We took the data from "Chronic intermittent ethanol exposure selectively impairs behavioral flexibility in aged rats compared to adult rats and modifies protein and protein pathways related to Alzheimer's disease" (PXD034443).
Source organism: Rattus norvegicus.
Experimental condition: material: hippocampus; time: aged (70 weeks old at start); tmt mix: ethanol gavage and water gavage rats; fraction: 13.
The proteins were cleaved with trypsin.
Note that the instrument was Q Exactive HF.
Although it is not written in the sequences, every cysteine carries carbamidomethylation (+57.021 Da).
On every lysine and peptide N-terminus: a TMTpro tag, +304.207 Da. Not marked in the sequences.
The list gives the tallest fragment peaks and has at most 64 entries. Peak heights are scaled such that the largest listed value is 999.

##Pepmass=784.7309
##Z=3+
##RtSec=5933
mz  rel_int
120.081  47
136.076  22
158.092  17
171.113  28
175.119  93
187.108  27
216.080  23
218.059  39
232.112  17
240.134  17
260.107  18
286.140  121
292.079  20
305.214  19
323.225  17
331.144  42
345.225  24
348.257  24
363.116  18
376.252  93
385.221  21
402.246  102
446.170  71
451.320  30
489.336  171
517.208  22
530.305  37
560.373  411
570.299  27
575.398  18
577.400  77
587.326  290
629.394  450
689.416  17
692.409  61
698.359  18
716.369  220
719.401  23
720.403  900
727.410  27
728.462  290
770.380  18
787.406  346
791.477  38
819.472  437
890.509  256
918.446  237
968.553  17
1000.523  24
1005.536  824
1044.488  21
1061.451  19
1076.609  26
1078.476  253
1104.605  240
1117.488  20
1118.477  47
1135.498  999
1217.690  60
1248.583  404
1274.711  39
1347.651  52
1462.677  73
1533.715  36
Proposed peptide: ALACVADVLGCMAEGQGGLR, 99%
Elemental formula: C91[13C]7H167N27[15N]2O31S3
Calculated mass: 2351.1720 Da
Error: -0.5 ppm
Bonds covered: 18 of 19
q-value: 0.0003
From protein: Fucose kinase (Fcsk, A0ABK0LNN2)
Position in protein: 655-674
Precursor neutral mass: 2351.171 Da
Peaks accounted for: 175.119 is y1 | 345.225 is y3 | 402.246 is y4 | 530.305 is y5 | 587.326 is y6 | 716.369 is y7 | 787.406 is y8 | 918.446 is y9 | 1078.476 is y10 | 1135.498 is y11 | 1248.583 is y12 | 1347.651 is y13 | 1462.677 is y14 | 1533.715 is y15 | 376.252 is b1 | 489.336 is b2 | 560.373 is b3 | 720.403 is b4 | 819.472 is b5 | 890.509 is b6 | 1005.536 is b7 | 1104.605 is b8 | 1217.690 is b9 | 1274.711 is b10 | 158.092 is y1-NH3 | 385.221 is y4-NH3 | 570.299 is y6-NH3 | 698.359 is y7-H2O | 770.380 is y8-NH3 | 1061.451 is y10-NH3 | 1117.488 is y11-H2O | 1118.477 is y11-NH3 | 348.257 is a1 | 692.409 is a4 | 791.477 is a5 | 1076.609 is a8 | 171.113 is int. VA | 218.059 is int. GC | 232.112 is int. CV-CO | 260.107 is int. CV | 286.140 is int. VAD | 292.079 is int. CM | 331.144 is int. ACV | 363.116 is int. CMA | 446.170 is int. CVAD | 305.214 is tag ion